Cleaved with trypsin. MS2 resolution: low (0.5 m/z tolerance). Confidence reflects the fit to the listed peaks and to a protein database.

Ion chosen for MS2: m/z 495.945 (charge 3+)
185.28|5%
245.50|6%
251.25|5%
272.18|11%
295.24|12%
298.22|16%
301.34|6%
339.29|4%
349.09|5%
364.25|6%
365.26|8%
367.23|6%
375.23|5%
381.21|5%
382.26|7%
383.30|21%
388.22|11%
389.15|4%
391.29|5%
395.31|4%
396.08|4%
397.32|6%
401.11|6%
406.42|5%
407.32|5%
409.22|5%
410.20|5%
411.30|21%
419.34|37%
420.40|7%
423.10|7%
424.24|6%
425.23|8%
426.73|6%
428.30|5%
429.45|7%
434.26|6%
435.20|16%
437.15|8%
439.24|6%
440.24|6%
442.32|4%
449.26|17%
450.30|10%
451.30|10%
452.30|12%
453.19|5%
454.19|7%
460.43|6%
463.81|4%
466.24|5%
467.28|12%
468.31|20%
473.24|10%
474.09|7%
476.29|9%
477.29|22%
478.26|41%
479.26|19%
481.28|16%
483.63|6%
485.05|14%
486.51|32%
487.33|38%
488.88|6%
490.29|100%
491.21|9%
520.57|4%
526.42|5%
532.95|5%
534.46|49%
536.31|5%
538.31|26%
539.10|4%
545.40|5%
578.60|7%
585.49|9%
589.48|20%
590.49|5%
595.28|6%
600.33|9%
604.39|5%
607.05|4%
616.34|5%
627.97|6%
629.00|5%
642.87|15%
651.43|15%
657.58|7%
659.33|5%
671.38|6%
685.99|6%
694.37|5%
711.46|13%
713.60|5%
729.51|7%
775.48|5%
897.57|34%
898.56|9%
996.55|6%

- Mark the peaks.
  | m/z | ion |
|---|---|
| 272.18 | y2 |
| 295.24 | y5++ |
| 298.22 | b3 |
| 388.22 | y6++ |
| 411.30 | b4 |
| 419.34 | y3 |
| 420.40 | y3 M+1 |
| 449.26 | b8++ |
| 452.30 | y7++ |
| 473.24 | y4-NH3 |
| 490.29 | y4 |
| 491.21 | y4 M+1 |
| 526.42 | b5 |
| 534.46 | b10++ |
| 538.31 | y9++ |
| 589.48 | y5 |
| 590.49 | y5 M+1 |
| 651.43 | y11++ |
| 711.46 | b7 |
| 775.48 | y6 |
| 897.57 | b8 |
| 898.56 | b8 M+1 |
| 996.55 | b9 |

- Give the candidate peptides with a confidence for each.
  {"LALIDGQWVAFPR": 0.99}

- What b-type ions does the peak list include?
  b3, b4, b5, b7, b8, b9 and b10.

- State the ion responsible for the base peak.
  m/z 490.29: y4, the last 4 residues (AFPR), charge 1+.

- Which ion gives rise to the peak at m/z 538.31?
  For m/z 538.31, the assignment is y9++: the last 9 residues (DGQWVAFPR), charge 2+.